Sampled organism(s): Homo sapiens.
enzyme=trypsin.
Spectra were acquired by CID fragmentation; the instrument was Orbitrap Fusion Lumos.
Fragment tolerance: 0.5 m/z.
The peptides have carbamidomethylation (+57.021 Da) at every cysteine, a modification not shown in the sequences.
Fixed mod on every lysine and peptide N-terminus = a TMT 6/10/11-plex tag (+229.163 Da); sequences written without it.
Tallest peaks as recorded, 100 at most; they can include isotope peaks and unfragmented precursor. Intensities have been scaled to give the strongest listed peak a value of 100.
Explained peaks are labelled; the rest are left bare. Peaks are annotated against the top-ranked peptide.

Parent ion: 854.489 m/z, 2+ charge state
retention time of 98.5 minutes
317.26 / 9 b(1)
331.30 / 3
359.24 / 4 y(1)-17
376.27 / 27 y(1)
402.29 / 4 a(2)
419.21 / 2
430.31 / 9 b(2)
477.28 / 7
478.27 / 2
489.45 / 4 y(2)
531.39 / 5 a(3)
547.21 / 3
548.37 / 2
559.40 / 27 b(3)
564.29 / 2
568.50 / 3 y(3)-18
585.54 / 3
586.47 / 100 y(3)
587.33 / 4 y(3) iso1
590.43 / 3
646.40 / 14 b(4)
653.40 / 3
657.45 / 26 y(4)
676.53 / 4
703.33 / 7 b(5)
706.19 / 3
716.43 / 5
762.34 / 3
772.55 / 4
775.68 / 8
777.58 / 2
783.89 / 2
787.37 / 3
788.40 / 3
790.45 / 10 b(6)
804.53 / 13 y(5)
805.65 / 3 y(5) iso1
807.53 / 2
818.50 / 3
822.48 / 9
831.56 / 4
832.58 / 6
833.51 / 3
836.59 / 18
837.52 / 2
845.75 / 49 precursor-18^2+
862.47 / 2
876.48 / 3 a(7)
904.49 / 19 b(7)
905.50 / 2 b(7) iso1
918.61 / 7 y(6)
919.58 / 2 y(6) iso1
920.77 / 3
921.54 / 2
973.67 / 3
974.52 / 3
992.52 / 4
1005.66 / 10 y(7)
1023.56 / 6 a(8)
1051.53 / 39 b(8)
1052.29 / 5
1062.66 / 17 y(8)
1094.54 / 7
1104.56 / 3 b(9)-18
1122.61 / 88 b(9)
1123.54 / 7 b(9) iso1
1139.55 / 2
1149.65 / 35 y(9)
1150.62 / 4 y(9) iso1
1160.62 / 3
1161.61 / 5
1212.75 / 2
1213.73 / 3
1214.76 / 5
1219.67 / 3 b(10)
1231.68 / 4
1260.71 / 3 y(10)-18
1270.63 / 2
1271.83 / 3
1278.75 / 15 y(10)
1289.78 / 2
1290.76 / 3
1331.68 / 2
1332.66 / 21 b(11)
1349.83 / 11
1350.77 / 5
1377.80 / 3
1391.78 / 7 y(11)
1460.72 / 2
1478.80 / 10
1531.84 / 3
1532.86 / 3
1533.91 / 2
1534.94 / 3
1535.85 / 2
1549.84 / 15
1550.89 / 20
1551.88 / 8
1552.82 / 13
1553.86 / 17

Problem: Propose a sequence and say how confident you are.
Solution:
* SLESGSNFAPLK [99%]

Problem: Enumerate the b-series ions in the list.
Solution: b1, b2, b3, b4, b5, b6, b7, b8, b9, b10 and b11.

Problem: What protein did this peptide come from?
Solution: Tumor necrosis factor alpha-induced protein 3 (TNFAIP3, P21580), residues 217 to 228.